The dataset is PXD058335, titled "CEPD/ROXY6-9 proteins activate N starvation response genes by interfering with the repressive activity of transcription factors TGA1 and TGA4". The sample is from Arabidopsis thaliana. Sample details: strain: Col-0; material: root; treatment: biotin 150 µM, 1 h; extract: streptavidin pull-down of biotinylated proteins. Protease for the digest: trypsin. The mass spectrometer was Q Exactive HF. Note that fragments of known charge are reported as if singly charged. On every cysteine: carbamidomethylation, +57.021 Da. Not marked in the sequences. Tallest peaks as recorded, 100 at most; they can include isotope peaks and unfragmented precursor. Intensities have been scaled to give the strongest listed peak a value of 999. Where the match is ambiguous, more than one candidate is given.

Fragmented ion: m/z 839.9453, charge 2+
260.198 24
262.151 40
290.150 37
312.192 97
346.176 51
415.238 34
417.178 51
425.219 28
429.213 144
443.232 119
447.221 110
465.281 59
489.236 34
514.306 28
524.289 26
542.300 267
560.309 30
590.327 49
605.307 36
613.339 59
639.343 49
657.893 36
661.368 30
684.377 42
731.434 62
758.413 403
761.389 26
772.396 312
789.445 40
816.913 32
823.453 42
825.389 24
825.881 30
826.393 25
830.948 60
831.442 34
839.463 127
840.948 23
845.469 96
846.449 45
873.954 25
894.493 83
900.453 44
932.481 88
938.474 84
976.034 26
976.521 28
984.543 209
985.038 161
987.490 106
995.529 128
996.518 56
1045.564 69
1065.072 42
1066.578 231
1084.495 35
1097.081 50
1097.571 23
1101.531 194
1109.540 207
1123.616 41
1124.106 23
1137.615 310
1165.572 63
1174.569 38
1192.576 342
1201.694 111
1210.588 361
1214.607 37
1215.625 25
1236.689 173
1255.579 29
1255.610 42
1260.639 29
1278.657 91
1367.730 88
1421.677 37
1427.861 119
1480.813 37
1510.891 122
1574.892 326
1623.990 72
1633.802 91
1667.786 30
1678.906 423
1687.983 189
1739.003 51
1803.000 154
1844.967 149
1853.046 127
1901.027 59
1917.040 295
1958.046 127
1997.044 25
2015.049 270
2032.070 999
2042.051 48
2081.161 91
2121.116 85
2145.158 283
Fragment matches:
260.198	y2
312.192	b3
415.238	a4
425.219	b4-H2O
443.232	b4
514.306	a5
524.289	b5-H2O
542.300	b5
560.309	y11-H2O^2
613.339	b6
684.377	b7
731.434	y7
789.445	y15^2
830.948	p-H2O^2
894.493	y8
987.490	b10-H2O
995.529	y9
1066.578	y10
1137.615	y11
1236.689	y12
1367.730	y13
1480.813	y14
1678.906	p
Putative peptide: TPLMVAATYGSIDVIK
Certainty: fairly high
Modified residues: none
Theoretical neutral mass: 1677.9011 Da
Precursor mass error: -14.9 ppm
Stretches of unproven order: G10-V14, I15-K16